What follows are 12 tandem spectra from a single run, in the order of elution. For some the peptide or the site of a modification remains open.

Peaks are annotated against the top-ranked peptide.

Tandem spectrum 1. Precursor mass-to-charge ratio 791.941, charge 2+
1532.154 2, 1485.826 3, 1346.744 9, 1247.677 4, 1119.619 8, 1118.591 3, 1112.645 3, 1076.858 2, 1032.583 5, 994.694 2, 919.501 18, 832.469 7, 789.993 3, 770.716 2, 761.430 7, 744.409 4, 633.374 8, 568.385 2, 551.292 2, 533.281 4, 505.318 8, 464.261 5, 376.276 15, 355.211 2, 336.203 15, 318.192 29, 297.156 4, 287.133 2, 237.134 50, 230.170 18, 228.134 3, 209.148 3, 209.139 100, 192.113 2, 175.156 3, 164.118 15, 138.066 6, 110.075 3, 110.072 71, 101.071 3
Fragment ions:
101.07 imm. Q
110.07 imm. H
209.14 a2
228.13 int(VQ)
230.17 whole tag
237.13 b2
287.13 int(SAQ)
318.19 b3-18
336.20 b3
376.28 y1
464.26 b4
505.32 y2
533.28 b5-18
551.29 b5
633.37 y3
744.41 y4-17
761.43 y4
832.47 y5
919.50 y6
1032.58 y7
1119.62 y8
1247.68 y9
1346.74 y10
Matches:
#1 HVVQSISAQQEK[TMT6plex] - near certain
Bonds covered: 10 of 11
Order taken from the database: H1-V2

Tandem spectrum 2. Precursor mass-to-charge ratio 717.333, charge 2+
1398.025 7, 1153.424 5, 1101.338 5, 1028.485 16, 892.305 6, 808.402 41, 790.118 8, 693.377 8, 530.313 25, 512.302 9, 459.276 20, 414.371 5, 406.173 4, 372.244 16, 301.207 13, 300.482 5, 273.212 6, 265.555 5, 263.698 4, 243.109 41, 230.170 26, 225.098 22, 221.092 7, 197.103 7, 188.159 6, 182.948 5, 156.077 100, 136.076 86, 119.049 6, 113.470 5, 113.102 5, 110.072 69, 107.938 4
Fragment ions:
110.07 imm. H
136.08 imm. Y
156.08 y1
221.09 int(YG)
225.10 y2-18
230.17 whole tag
243.11 y2
273.21 a1
301.21 b1
372.24 b2
406.17 y3
459.28 b3
512.30 b4-18
530.31 b4
693.38 b5
808.40 b6
1028.49 b8
Matches:
#1 [TMT6plex]-AASAYDYGYSH - near certain
Bonds covered: 9 of 10
Protein's organism: Oryctolagus cuniculus
Order taken from the database: Y7-G8

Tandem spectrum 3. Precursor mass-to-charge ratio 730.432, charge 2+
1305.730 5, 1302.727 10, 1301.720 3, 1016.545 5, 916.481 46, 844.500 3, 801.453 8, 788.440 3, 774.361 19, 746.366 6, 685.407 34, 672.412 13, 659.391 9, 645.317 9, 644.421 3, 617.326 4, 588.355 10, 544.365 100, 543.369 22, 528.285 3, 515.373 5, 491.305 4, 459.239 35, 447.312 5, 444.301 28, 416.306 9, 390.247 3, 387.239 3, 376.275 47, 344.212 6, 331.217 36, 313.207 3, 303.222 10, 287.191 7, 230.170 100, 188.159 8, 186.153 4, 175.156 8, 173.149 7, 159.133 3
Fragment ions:
230.17 whole tag
303.22 a1
331.22 b1
376.28 y1
416.31 a2
444.30 b2
447.31 y2
459.24 y6^2+
515.37 a3
543.37 b3
544.37 y3
644.42 a4
659.39 y4
672.41 b4
788.44 y5
801.45 b5
916.48 b6
1016.55 y7
Matches:
#1 [TMT6plex]-TLVEEDPAK[TMT6plex] - very likely
Bonds covered: 8 of 8
Protein's organism: Oryctolagus cuniculus
Order taken from the database: none

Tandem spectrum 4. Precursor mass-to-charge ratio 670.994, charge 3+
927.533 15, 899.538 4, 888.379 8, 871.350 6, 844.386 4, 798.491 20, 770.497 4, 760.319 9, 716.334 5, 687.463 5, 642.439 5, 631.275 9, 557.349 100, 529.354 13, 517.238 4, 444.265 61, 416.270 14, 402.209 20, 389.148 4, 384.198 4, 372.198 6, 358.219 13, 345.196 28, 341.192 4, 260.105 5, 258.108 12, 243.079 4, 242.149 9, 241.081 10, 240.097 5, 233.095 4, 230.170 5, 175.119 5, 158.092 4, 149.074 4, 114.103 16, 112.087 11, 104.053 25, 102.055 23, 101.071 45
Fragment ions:
101.07 imm. Q
102.06 imm. E
104.05 imm. M
112.09 imm. R-17
158.09 y1-17
175.12 y1
230.17 whole tag
240.10 int(QE-18)
242.15 int(LQ)
258.11 int(QE)
345.20 b1
416.27 a2
444.27 b2
529.35 a3
557.35 b3
770.50 a5
798.49 b5
899.54 a6
927.53 b6
Matches:
#1 [TMT6plex]-DVILQEM[Oxidation]QENDGSMR isolated at M+1 - long shot
#2 [TMT6plex]-DVILQEMQENDGSM[Oxidation]R isolated at M+1 - long shot
Too few site-determining ions to place the modification firmly.

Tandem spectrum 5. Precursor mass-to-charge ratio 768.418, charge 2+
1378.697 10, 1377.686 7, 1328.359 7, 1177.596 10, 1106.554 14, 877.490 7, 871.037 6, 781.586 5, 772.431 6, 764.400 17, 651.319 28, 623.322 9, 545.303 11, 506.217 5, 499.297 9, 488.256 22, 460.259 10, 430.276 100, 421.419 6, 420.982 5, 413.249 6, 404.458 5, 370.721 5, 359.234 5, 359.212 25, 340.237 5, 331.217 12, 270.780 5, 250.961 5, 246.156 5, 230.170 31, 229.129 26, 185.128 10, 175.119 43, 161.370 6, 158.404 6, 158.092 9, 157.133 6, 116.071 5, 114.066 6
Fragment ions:
157.13 int(AI-28)
158.09 y1-17
175.12 y1
185.13 int(AI)
229.13 y2-17
230.17 whole tag
246.16 y2
331.22 a1
359.21 b1
413.25 y4-17
430.28 y4
460.26 a2
488.26 b2
545.30 y5
623.32 a3
651.32 b3
764.40 b4
772.43 y7
877.49 b5
1106.55 b7
1177.60 b8
Matches:
#1 [TMT6plex]-EEYLLNN[Deamidated]AIAR - near certain
Bonds covered: 10 of 10
Protein's organism: Oryctolagus cuniculus
Order taken from the database: none

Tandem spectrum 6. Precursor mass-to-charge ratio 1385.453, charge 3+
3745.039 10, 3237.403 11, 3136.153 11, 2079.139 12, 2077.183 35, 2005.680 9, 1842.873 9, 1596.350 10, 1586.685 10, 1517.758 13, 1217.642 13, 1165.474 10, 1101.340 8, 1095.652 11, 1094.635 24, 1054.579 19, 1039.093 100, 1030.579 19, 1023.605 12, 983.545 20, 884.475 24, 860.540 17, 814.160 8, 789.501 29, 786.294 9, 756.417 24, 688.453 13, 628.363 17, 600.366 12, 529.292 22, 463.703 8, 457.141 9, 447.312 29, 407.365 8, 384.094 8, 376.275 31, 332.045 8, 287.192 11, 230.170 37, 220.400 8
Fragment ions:
230.17 whole tag
884.48 b11^2+
983.55 b13^2+
1054.58 b15^2+
1095.65 b5
Matches:
#1 [TMT6plex]-VC[Methylthio]K[TMT6plex]LFLDNRSSVVAALLFTVHPIHTEAVTGVVGR isolated at M+1 - toss-up
#2 [TMT6plex]-GMYGIENEVFLSLPC[Methylthio]ILNARGLTSVINQK[TMT6plex]LK[TMT6plex] - long shot
#3 [TMT6plex]-M[Oxidation]VVTAVGVNSQTGIIFTLLGAGGEEEEK[TMT6plex]K[TMT6plex]DK[TMT6plex] isolated at M+1 - long shot
The fragments do not clearly separate these candidates.

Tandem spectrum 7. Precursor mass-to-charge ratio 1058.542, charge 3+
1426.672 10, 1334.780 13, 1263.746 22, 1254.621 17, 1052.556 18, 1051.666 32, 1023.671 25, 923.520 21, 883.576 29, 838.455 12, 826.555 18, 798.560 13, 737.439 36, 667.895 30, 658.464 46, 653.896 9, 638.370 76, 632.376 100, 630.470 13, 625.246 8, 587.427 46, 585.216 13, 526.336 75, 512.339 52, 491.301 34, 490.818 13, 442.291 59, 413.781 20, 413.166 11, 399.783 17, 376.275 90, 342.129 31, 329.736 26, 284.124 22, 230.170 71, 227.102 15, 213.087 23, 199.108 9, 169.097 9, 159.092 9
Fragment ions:
159.09 imm. W
169.10 int(AP)
199.11 int(PE-28)
213.09 int(PD)
227.10 int(PE)
230.17 whole tag
284.12 int(APD)
329.74 b2^2+
342.13 int(PED)
376.28 y1
413.17 int(DAPE)
413.78 b4^2+
442.29 b5^2+
490.82 b6^2+
491.30 y2
526.34 b7^2+
585.22 int(PEDAGD)
587.43 b1
625.25 int(PDAPED)
630.47 a2
632.38 b9^2+
638.37 y3
658.46 b2
667.90 b10^2+
737.44 y4
798.56 a4
826.56 b4
838.46 b13^2+
883.58 b5
923.52 y5
1023.67 a7
1051.67 b7
1052.56 y6
1254.62 y8
1263.75 b9
1334.78 b10
1426.67 y10
Matches:
#1 [TMT6plex]-K[TMT6plex]APAGPAPDAPEDAGDSDEWVFDK[TMT6plex] isolated at M+1 - near certain
Bonds covered: 17 of 23
Protein's organism: Oryctolagus cuniculus
Order taken from the database: P3-A4, P8-D9, P11-D13, G15-D16, S17-D18

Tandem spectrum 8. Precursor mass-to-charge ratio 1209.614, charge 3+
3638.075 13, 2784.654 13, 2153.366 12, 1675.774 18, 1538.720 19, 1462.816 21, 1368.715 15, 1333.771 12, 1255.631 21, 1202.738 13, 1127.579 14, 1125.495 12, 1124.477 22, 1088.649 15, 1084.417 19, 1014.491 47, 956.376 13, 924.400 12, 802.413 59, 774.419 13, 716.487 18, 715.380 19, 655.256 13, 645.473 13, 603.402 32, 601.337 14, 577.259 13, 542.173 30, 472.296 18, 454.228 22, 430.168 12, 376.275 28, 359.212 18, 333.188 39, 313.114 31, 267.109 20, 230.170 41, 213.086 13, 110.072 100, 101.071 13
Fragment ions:
101.07 imm. Q
110.07 imm. H
213.09 int(PD)
230.17 whole tag
333.19 y3
359.21 b1
454.23 int(PDIQ)
472.30 b2
577.26 y5
601.34 b3
715.38 b4
774.42 a5
802.41 b5
924.40 y8
1014.49 b7
1124.48 y10
1127.58 b8
1255.63 b9
1368.72 b10
1538.72 y14
1675.77 y15
Matches:
#1 [TMT6plex]-ELENSPDIQIVQAGNLHSLTIAEAFEEDTGR isolated at M+1 - very likely
Bonds covered: 15 of 30
Protein's organism: Oryctolagus cuniculus
Order taken from the database: P6-D7, V11-L16, S18-I21, A22-E23, A24-E26, E27-D28, T29-R31

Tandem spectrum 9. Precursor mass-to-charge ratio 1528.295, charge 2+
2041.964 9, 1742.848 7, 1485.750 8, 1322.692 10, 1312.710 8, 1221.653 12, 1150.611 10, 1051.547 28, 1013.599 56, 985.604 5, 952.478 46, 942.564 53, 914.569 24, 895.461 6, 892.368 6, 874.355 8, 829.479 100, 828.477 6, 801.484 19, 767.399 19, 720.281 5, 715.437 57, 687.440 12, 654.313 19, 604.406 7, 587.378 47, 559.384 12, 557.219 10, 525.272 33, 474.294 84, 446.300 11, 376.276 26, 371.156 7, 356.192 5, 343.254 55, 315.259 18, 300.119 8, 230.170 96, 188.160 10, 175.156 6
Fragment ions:
230.17 whole tag
300.12 int(PSD)
315.26 a1
343.25 b1
356.19 int(LQN)
371.16 int(APSD)
376.28 y1
446.30 a2
474.29 b2
525.27 y2
557.22 int(PSDAGE)
559.38 a3
587.38 b3
654.31 y3
687.44 a4
715.44 b4
767.40 y4
801.48 a5
829.48 b5
895.46 y5
914.57 a6
942.56 b6
952.48 y6
985.60 a7
1013.60 b7
1051.55 y7
1150.61 y8
1221.65 y9
1312.71 b10
1322.69 y10
1485.75 y11
1742.85 y14
2041.96 y17
Matches:
#1 [TMT6plex]-LMLQNIAPSDAGEYTAVVGQLEC[Methylthio]K[TMT6plex] isolated at M+1 - near certain
Bonds covered: 19 of 23
Protein's organism: Oryctolagus cuniculus
Order taken from the database: P8-D10, A11-E13

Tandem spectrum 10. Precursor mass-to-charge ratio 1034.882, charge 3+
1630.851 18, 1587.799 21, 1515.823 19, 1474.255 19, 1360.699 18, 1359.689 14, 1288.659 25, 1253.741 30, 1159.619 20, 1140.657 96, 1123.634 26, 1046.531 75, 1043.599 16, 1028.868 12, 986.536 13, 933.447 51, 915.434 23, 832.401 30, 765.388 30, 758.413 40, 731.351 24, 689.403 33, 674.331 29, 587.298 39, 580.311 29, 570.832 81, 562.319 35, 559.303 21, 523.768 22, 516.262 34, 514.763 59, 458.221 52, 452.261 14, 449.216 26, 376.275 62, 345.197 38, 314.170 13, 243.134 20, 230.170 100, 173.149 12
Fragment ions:
230.17 whole tag
243.13 int(LE)
314.17 int(LEA)
345.20 b1
376.28 y1
452.26 int(PPTR)
516.26 b3
559.30 a4
562.32 y8-17^2+
570.83 y8^2+
587.30 b4
674.33 b5
689.40 y4
731.35 b6
758.41 y11^2+
832.40 b7
915.43 b8-18
933.45 b8
1028.87 prec-18^3+
1043.60 y7
1046.53 b9
1123.63 y8-17
1140.66 y8
1159.62 b10
1253.74 y9
1288.66 b11
1359.69 b12
1360.70 b12 isotope
1515.82 y11
1587.80 b14
1630.85 y12
Matches:
#1 [TMT6plex]-DGNASGTTLLEALDC[Methylthio]ILPPTRPTDK[TMT6plex] - near certain
Bonds covered: 18 of 24
Order taken from the database: G2-N3, C15-I16, P19-R21, P22-D24

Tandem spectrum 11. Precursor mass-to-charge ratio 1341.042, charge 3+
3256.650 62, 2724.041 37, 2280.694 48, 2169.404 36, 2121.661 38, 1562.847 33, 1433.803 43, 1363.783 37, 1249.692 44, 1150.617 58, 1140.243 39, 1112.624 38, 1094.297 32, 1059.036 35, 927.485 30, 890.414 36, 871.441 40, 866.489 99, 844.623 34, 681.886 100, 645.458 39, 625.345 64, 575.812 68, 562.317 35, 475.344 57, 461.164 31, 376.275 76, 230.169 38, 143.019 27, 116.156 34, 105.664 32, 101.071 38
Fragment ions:
101.07 imm. Q
230.17 whole tag
376.28 y1
475.34 y2
575.81 b6^2+
625.35 b7^2+
681.89 b8^2+
866.49 y5
1112.62 y7
1150.62 b6
1249.69 b7
1433.80 b9
Matches:
#1 [TMT6plex]-K[TMT6plex]SEMESVLAQLDNYGQQELGDLFVNYNVK[TMT6plex] isolated at M+2 - toss-up
#2 [TMT6plex]-K[TMT6plex]SEMESVLAQ[Deamidated]LDNYGQQELGDLFVNYNVK[TMT6plex] isolated at M+1 - long shot
The extra dalton could be deamidation or an isotope peak.
Protein's organism: Oryctolagus cuniculus

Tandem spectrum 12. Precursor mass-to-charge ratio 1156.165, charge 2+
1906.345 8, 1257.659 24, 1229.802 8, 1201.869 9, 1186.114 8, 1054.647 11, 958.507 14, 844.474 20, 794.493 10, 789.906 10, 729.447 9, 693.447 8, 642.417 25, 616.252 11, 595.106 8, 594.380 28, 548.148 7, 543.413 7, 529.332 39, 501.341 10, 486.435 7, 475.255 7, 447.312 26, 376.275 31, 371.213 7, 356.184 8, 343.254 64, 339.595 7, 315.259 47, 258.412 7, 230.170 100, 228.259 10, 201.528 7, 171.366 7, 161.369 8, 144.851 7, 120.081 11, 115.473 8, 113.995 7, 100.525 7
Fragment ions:
120.08 imm. F
230.17 whole tag
315.26 a1
343.25 b1
376.28 y1
447.31 y2
501.34 a2
529.33 b2
594.38 y3
642.42 b3
693.45 y4
729.45 b4
794.49 y5
844.47 b5
1054.65 y7
1257.66 b10
Matches:
#1 [TMT6plex]-IWISN[Deamidated]GGLADIFTVFAK[TMT6plex] - near certain
Bonds covered: 11 of 16
Protein's organism: Oryctolagus cuniculus
Order taken from the database: G6-D10, I11-F12

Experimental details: Sample from Oryctolagus cuniculus. The study tests whether microflow LC-MS/MS can replace nanoflow LC-MS/MS for deep TMT-based proteomics, applied to rabbit left ventricular myocardium from severe daunorubicin-induced cardiomyopathy. Three daunorubicin-treated and three saline control rabbits were TMT-labelled, pooled, and analysed after 1D or 2D (high-pH fractionation) separation. Protease used: trypsin. The mass spectrometer used was Q Exactive, with HCD as the fragmentation method.